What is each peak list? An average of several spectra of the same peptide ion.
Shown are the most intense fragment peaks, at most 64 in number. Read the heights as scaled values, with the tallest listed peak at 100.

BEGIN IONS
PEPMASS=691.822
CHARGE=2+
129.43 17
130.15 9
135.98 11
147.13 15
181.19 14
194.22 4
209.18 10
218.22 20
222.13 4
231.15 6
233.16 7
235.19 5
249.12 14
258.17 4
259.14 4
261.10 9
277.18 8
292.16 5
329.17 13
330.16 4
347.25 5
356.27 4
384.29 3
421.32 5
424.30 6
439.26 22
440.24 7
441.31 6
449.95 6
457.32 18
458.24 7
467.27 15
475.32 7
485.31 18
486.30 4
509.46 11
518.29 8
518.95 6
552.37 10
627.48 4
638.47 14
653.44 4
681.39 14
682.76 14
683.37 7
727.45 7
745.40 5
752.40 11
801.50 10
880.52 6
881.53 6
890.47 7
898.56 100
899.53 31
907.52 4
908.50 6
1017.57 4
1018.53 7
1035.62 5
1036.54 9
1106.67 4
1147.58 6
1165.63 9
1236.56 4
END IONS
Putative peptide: EFAHPYYQEAK [99%]
Intensity explained: 62%
Cleavages seen: 10 of 10
Interpreted peaks: 130.15 y1-17 | 147.13 y1 | 218.22 y2 | 249.12 a2 | 259.14 b2-18 | 277.18 b2 | 347.25 y3 | 449.95 y7(2+) | 457.32 a4 or y4-18 | 467.27 b4-18 | 475.32 y4 | 485.31 b4 | 486.30 b4+i | 509.46 y8-18(2+) | 518.29 y8(2+) | 627.48 y10(2+) | 638.47 y5 | 682.76 parent-18(2+) | 727.45 b6-18 | 745.40 b6 | 801.50 y6 | 890.47 b7-18 | 898.56 y7 | 899.53 y7+i | 908.50 b7 | 1017.57 y8-18 | 1035.62 y8 | 1036.54 b8 | 1106.67 y9 | 1147.58 b9-18 | 1165.63 b9 | 1236.56 b10

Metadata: Source species: Zea mays. The data were collected using HCD fragmentation. Fragments were measured at unit resolution, so match them within 0.5 m/z.